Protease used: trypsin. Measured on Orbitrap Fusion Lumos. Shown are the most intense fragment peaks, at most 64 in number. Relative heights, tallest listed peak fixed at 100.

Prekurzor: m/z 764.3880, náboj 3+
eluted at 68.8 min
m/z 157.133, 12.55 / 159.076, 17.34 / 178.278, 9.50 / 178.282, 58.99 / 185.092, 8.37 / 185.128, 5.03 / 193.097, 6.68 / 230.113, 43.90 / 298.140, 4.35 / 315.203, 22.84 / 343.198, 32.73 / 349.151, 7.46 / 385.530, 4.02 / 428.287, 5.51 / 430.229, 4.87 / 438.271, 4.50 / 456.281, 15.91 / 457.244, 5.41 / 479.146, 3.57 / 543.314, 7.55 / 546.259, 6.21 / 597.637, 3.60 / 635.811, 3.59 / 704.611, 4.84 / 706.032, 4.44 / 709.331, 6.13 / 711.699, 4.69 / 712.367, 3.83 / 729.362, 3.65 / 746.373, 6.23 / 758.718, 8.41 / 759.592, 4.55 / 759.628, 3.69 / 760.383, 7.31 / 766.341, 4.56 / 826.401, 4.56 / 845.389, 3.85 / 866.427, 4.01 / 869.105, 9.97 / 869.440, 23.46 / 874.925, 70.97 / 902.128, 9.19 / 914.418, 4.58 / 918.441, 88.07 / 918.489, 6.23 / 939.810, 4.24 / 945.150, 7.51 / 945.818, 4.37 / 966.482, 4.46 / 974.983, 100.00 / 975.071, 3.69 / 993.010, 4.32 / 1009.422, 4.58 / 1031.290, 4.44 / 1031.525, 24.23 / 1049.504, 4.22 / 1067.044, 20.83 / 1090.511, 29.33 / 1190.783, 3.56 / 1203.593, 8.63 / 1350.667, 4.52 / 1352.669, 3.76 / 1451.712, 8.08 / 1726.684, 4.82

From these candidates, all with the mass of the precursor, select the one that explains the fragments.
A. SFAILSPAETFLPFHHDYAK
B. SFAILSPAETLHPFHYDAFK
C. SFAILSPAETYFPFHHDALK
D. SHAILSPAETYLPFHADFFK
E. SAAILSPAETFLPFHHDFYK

Which one? E, SAAILSPAETFLPFHHDFYK. Matched b and y fragment ions: 0 for A, 0 for B, 0 for C, 0 for D and 17 for E.

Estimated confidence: very high
Annotated peaks: internal-AI-28 (157.133) | b2 (159.076) | internal-SP (185.092) | internal-AI (185.128) | b3 (230.113) | internal-PAE (298.140) | a4 (315.203) | b4 (343.198) | a5 (428.287) | b5-18 (438.271) | b5 (456.281) | y3 (457.244) | b6 (543.314) | internal-PAETF (546.259) | y5 (709.331) | y18(3+) (711.699) | parent-17(3+) (758.718) | y13(2+) (826.401) | y14(2+) (874.925) | y15(2+) (918.441) | y16(2+) (974.983) | y17(2+) (1031.525) | y18(2+) (1067.044) | y8 (1090.511) | y9 (1203.593) | y10 (1350.667) | y11 (1451.712)